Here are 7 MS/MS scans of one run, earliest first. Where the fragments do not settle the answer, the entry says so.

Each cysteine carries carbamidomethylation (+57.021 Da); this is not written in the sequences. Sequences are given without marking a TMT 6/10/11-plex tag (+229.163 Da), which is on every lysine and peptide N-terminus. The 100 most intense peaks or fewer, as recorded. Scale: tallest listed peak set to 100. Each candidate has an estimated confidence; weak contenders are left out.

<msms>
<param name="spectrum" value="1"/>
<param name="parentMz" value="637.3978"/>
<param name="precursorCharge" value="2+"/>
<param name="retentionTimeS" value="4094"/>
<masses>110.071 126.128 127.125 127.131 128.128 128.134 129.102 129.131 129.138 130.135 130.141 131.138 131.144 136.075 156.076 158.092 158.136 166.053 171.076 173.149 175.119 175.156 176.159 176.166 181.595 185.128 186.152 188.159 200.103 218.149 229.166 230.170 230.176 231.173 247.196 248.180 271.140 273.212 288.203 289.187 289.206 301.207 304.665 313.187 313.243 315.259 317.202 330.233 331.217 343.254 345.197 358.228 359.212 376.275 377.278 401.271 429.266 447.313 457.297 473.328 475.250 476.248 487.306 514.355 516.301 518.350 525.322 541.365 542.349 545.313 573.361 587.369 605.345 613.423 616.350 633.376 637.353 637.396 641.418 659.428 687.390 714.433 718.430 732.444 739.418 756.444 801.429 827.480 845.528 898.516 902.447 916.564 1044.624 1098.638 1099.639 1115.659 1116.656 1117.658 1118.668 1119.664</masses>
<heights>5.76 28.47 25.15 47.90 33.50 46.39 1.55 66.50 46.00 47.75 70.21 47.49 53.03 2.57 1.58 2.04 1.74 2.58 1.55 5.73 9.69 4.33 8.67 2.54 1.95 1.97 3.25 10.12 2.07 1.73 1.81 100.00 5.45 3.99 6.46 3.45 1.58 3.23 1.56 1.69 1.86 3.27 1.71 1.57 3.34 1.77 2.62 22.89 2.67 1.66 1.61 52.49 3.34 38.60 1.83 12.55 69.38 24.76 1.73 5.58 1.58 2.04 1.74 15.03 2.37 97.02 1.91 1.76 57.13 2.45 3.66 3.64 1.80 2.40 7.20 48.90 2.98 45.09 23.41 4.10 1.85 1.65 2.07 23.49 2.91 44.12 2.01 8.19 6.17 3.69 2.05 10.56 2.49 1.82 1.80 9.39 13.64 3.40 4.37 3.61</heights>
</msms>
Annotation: y1 = 376.275, y2 = 447.313, y3 = 518.350, y4 = 633.376, y5 = 732.444, y6 = 845.528, y7 = 916.564, b1 = 358.228, b2 = 429.266, b3 = 542.349, b4 = 641.418, b5 = 756.444, b6 = 827.480, b7 = 898.516, y4-NH3 = 616.350, b3-NH3 = 525.322, b5-NH3 = 739.418, a1 = 330.233, a2 = 401.271, a3 = 514.355, a4 = 613.423, precursor++ = 637.396, int. AI = 185.128, intact tag = 230.170, reporter = 126.128, reporter = 127.125, reporter = 127.131, reporter = 128.128, reporter = 128.134, reporter = 129.131, reporter = 129.138, reporter = 130.135, reporter = 130.141, reporter = 131.138, reporter = 131.144, intact tag 13C = 231.173, y1 13C = 377.278
Matches:
1. QAIVN(deam)AAK (confident)
Modifications: deamidation on N5
Formula: C51[13C]8H102N12[15N]2O16
Bonds covered: 7 of 7
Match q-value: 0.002

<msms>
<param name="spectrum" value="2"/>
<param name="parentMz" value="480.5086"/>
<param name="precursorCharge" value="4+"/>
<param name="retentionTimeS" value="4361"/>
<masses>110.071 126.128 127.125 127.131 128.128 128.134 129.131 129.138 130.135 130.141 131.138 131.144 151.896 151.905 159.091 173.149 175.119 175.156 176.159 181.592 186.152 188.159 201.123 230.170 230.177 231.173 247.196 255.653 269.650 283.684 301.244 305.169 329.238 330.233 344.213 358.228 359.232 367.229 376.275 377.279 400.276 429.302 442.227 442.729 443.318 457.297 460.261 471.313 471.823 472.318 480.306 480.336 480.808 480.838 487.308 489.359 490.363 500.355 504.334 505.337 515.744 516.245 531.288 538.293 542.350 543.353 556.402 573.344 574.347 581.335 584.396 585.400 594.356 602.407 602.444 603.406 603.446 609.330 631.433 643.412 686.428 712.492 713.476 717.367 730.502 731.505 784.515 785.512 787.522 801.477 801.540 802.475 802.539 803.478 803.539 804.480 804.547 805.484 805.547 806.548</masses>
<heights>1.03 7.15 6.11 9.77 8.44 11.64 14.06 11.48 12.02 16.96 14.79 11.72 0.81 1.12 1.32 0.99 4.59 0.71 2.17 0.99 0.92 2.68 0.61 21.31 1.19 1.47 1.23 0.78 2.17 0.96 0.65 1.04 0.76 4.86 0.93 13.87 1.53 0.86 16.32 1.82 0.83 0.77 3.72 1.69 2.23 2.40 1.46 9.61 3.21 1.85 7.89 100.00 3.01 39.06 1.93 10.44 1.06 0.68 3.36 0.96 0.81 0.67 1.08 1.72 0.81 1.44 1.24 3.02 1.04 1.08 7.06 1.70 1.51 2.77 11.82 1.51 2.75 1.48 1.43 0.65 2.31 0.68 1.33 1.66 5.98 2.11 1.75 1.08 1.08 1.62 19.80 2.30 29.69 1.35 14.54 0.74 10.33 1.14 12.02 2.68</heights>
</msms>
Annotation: y1 = 376.275, y2 = 504.334, b1 = 344.213, b2 = 457.297, b3 = 594.356, b6++ = 442.227, b7++ = 515.744, y2-NH3 = 487.308, a2 = 429.302, imm H = 110.071, intact tag = 230.170, reporter = 126.128, reporter = 127.125, reporter = 127.131, reporter = 128.128, reporter = 128.134, reporter = 129.131, reporter = 129.138, reporter = 130.135, reporter = 130.141, reporter = 131.138, reporter = 131.144, intact tag 13C = 231.173, y1 13C = 377.279, b6++ 13C = 442.729, y2 13C = 505.337, b7++ 13C = 516.245
Matches:
1. NLHSSDM(ox)N(deam)GLVQK at M+1 (possible)

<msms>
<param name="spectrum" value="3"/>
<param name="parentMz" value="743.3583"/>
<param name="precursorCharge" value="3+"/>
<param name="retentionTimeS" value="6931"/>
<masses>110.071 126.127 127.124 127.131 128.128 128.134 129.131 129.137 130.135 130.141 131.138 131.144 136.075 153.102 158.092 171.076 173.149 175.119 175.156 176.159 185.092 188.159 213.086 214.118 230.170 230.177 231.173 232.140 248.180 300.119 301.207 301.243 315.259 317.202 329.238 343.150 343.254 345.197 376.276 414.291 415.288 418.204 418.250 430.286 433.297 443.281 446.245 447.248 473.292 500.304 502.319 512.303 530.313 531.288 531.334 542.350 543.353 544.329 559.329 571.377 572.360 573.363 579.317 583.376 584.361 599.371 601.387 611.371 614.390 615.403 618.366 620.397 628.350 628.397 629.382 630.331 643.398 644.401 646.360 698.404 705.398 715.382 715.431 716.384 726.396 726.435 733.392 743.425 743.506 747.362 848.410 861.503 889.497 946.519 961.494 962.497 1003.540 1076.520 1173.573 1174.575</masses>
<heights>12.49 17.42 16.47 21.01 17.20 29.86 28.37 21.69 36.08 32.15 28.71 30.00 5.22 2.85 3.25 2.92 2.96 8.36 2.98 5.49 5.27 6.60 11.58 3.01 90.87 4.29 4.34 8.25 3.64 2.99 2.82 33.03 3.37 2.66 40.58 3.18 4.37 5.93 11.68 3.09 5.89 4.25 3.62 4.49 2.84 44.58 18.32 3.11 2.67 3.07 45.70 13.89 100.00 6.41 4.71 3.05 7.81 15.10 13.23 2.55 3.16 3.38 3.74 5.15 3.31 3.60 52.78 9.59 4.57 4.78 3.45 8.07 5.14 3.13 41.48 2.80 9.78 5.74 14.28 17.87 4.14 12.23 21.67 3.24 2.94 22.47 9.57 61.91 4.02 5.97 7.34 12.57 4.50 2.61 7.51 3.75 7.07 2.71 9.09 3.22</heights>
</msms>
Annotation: y1 = 175.119, y2 = 232.140, y4 = 418.204, y5 = 531.288, y7 = 747.362, y8 = 848.410, y9 = 961.494, y10 = 1076.520, y11 = 1173.573, b1 = 345.197, b2 = 446.245, b3 = 559.329, b4 = 646.360, b5 = 733.392, y1-NH3 = 158.092, b4-H2O = 628.350, b5-H2O = 715.382, a1 = 317.202, a2 = 418.250, a3 = 531.334, a4 = 618.366, a5 = 705.398, intact tag = 230.170, reporter = 126.127, reporter = 127.124, reporter = 127.131, reporter = 128.128, reporter = 128.134, reporter = 129.131, reporter = 129.137, reporter = 130.135, reporter = 130.141, reporter = 131.138, reporter = 131.144, intact tag 13C = 231.173, b2 13C = 447.248, b5-H2O 13C = 716.384, y9 13C = 962.497, y11 13C = 1174.575
Matches:
1. DTLSSM(ox)SSPDLTSELGEGR at M+1 (confident)
Modifications: oxidation on M6
Formula: C87[13C]4H152N23[15N]O38S
Bonds covered: 14 of 18
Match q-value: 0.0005

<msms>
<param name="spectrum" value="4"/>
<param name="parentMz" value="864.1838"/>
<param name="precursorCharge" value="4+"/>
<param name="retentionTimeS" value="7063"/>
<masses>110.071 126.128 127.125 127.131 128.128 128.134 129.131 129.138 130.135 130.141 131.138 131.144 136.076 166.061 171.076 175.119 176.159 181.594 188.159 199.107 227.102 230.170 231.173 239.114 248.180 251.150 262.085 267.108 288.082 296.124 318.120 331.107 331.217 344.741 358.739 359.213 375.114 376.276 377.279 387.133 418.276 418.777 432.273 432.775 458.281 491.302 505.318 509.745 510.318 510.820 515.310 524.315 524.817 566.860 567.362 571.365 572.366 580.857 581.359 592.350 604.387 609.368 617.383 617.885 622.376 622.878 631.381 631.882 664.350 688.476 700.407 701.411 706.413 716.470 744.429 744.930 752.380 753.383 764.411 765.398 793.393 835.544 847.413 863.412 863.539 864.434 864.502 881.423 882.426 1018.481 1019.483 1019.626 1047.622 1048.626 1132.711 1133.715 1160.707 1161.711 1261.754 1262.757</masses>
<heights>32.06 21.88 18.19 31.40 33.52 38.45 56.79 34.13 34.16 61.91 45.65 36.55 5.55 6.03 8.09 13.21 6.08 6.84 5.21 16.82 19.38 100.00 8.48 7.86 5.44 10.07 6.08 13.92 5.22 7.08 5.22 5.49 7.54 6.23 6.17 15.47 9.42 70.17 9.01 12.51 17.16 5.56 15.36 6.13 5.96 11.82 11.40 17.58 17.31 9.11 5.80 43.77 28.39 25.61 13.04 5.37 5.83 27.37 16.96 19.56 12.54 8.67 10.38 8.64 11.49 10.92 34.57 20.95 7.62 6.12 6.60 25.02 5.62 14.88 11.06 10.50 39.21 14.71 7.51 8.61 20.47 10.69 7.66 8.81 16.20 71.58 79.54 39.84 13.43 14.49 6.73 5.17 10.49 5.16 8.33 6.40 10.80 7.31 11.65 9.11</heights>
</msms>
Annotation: y1 = 376.276, y2 = 491.302, y3 = 592.350, y4 = 752.380, y5 = 881.423, y6 = 1018.481, y6++ = 509.745, b1 = 359.213, b2 = 716.470, b2++ = 358.739, b3++ = 432.273, b5 = 1047.622, b5++ = 524.315, b6 = 1160.707, b6++ = 580.857, b7 = 1261.754, b7++ = 631.381, b9++ = 744.429, b5-H2O++ = 515.310, b7-H2O++ = 622.376, a1 = 331.217, a2 = 688.476, a3 = 835.544, a5 = 1019.626, a6 = 1132.711, int. TP = 199.107, int. PE = 227.102, int. HE-CO = 239.114, int. IH = 251.150, int. CT = 262.085, int. HE = 267.108, int. N(deam)GD = 288.082, int. SN(deam)GD = 375.114, int. PEC = 387.133, imm H = 110.071, intact tag = 230.170, reporter = 126.128, reporter = 127.125, reporter = 127.131, reporter = 128.128, reporter = 128.134, reporter = 129.131, reporter = 129.138, reporter = 130.135, reporter = 130.141, reporter = 131.138, reporter = 131.144, intact tag 13C = 231.173, y1 13C = 377.279, b3++ 13C = 432.775, b5++ 13C = 524.817, b6++ 13C = 581.359, b7-H2O++ 13C = 622.878, b7++ 13C = 631.882, b9++ 13C = 744.930, y4 13C = 753.383, y5 13C = 882.426, y6 13C = 1019.483, b5 13C = 1048.626, a6 13C = 1133.715, b6 13C = 1161.711, b7 13C = 1262.757
Matches:
1. EKFPSLTPECTSLSN(deam)GDIHECTDK (probable)
Modifications: deamidation on N15
Formula: C139[13C]12H240N33[15N]3O51S2
Bonds covered: 13 of 23

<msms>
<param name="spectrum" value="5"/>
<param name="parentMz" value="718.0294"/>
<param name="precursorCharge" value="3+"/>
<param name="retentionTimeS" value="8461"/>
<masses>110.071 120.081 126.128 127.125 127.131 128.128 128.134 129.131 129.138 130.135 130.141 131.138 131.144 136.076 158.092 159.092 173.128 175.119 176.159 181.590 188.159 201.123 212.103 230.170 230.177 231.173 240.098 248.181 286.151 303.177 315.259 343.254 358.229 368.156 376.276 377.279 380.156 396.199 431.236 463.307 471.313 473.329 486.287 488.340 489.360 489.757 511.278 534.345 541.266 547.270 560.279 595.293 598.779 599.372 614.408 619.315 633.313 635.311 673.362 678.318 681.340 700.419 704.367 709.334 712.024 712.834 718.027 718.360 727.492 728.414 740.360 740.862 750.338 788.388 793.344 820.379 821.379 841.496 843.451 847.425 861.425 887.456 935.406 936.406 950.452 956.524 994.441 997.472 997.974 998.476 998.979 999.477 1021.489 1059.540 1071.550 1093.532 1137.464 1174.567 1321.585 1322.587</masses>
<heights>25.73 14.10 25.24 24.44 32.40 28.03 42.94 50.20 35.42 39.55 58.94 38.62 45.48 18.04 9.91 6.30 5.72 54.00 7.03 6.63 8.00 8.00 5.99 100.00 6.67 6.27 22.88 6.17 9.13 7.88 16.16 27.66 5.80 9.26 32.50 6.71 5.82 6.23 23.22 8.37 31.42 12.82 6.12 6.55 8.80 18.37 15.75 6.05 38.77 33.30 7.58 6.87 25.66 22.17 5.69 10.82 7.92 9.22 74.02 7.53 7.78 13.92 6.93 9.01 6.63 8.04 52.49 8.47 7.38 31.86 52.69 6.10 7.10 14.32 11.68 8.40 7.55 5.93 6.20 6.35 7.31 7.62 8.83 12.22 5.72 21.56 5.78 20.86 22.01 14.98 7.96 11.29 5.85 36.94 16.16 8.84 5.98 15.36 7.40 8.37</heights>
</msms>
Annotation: y1 = 175.119, y2 = 303.177, y3 = 431.236, y4 = 560.279, y5 = 673.362, y6 = 788.388, y7 = 887.456, y9 = 1059.540, y10 = 1174.567, y12++ = 712.834, b1 = 343.254, b2 = 471.313, b3 = 599.372, b4 = 728.414, b5 = 841.496, b7 = 1093.532, y1-NH3 = 158.092, y2-NH3 = 286.151, a1 = 315.259, a4 = 700.419, precursor-H2O+++ = 712.024, precursor+++ = 718.027, intact tag = 230.170, reporter = 126.128, reporter = 127.125, reporter = 127.131, reporter = 128.128, reporter = 128.134, reporter = 129.131, reporter = 129.138, reporter = 130.135, reporter = 130.141, reporter = 131.138, reporter = 131.144, intact tag 13C = 231.173, precursor+++ 13C = 718.360
Matches:
1. LQQELDDATVDLEQQR + a sodium ion in place of a proton (+21.982 Da) (site open) (probable)

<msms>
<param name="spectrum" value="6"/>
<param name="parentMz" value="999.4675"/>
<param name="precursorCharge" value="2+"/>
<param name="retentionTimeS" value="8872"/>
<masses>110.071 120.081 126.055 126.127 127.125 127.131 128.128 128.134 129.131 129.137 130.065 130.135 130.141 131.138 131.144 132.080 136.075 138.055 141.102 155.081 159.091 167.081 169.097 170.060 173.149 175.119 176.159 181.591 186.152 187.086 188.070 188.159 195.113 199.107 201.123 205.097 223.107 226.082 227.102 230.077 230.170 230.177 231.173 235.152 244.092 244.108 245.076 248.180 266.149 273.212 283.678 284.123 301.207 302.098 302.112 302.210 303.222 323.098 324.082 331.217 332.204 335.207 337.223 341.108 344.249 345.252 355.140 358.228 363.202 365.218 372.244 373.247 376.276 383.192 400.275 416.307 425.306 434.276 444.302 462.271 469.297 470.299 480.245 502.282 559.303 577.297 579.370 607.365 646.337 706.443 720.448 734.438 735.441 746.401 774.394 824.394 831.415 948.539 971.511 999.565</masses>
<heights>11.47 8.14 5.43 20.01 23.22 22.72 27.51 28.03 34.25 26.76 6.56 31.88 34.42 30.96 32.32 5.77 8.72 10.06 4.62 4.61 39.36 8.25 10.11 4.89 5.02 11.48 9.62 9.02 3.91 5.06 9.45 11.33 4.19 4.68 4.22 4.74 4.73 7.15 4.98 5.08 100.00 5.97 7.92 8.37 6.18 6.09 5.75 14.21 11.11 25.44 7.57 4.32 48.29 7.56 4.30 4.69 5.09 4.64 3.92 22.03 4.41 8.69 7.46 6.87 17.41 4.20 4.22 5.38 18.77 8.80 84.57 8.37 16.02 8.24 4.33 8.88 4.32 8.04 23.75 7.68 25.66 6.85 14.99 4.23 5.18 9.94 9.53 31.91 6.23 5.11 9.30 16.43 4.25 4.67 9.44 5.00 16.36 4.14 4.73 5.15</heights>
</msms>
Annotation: y1 = 205.097, b1 = 301.207, b2 = 372.244, b3 = 469.297, b6 = 734.438, b8 = 948.539, y1-H2O = 187.086, y2-H2O = 302.112, a1 = 273.212, a2 = 344.249, a6 = 706.443, int. APP = 266.149, int. DEG = 302.098, int. APPP = 363.202, int. PPAV = 365.218, int. PAVD = 383.192, int. PPPAV = 462.271, int. PPAVD = 480.245, int. PPPAVD = 577.297, imm W = 159.091, intact tag = 230.170, reporter = 126.127, reporter = 127.125, reporter = 127.131, reporter = 128.128, reporter = 128.134, reporter = 129.131, reporter = 129.137, reporter = 130.135, reporter = 130.141, reporter = 131.138, reporter = 131.144, intact tag 13C = 231.173, b1 13C = 302.210, a2 13C = 345.252, b2 13C = 373.247, b3 13C = 470.299, b6 13C = 735.441
Matches:
1. AAPPPAVDEGWDNQDW at M+1 (likely)

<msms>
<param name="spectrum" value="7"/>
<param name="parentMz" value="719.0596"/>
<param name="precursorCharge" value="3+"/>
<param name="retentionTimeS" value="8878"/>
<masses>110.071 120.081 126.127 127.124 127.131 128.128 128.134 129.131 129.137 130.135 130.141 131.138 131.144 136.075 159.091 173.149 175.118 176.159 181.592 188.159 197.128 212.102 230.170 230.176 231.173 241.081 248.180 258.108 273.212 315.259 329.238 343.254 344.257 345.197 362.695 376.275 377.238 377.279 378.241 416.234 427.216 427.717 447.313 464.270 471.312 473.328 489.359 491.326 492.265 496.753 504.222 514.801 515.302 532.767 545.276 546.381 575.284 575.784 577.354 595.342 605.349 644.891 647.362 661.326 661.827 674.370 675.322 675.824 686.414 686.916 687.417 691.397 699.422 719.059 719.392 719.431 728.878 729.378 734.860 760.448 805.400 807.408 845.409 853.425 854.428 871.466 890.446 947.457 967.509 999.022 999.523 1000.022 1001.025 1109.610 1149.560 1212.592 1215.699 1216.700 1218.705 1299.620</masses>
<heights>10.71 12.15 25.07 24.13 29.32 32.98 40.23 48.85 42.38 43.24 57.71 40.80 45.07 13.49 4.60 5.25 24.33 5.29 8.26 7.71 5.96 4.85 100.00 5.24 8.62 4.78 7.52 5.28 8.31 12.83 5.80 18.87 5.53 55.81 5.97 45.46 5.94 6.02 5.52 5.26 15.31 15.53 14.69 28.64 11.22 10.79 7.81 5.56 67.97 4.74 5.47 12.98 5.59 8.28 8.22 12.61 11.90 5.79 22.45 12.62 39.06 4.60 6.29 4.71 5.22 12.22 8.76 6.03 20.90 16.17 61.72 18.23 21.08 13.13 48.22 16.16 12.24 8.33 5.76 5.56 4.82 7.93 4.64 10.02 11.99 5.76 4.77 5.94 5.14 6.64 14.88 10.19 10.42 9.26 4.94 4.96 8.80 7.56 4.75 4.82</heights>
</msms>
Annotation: y1 = 376.275, y2 = 447.313, y3 = 546.381, y11++ = 728.878, b1 = 343.254, b2 = 471.312, b4 = 699.422, b8 = 1149.560, a1 = 315.259, precursor+++ = 719.059, imm F = 120.081, intact tag = 230.170, reporter = 126.127, reporter = 127.124, reporter = 127.131, reporter = 128.128, reporter = 128.134, reporter = 129.131, reporter = 129.137, reporter = 130.135, reporter = 130.141, reporter = 131.138, reporter = 131.144, intact tag 13C = 231.173, b1 13C = 344.257, y1 13C = 377.279, y11++ 13C = 729.378
Matches:
1. LQLDSPEDAEFIVAK, carrying a sodium ion in place of a proton (+21.982 Da) at an undetermined site (probable)

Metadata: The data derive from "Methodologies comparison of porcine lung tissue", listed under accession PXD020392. Origin (species): Sus scrofa domesticus. Protease for the digest: trypsin. Setup: Orbitrap Fusion Lumos, HCD.